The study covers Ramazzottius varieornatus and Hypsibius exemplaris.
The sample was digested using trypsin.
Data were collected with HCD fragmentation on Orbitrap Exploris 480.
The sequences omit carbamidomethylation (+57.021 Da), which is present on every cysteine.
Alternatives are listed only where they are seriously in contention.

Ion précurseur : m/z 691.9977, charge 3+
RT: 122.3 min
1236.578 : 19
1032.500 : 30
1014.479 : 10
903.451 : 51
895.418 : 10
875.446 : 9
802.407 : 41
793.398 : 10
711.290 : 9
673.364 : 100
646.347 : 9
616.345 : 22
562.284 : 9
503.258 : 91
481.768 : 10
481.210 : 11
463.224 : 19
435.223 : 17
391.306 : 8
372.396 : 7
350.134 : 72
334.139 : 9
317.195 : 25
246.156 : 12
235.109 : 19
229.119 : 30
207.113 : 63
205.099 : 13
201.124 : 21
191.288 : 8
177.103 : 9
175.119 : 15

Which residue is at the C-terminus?
That is arginine (R).

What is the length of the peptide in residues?
Length: 19 residues.

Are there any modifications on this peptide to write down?
Nope.

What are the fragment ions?
y1 175.12
y2 246.16
y3 317.20
y5 503.26
y6 616.35
y7 673.36
y8 802.41
y9 903.45
y10 1032.50
y12 1236.58
b2 235.11
b3 350.13
b4 463.22
b5 562.28
b8 895.42
y10-H2O 1014.48
a2 207.11
a4 435.22
internal FG-CO 177.10
internal DI-CO 201.12
internal FG 205.10
internal DI 229.12
internal EFG 334.14
internal EFGF 481.21

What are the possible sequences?
SFDIVEFGFETEGLGEAAR
How sure: very strong, 99%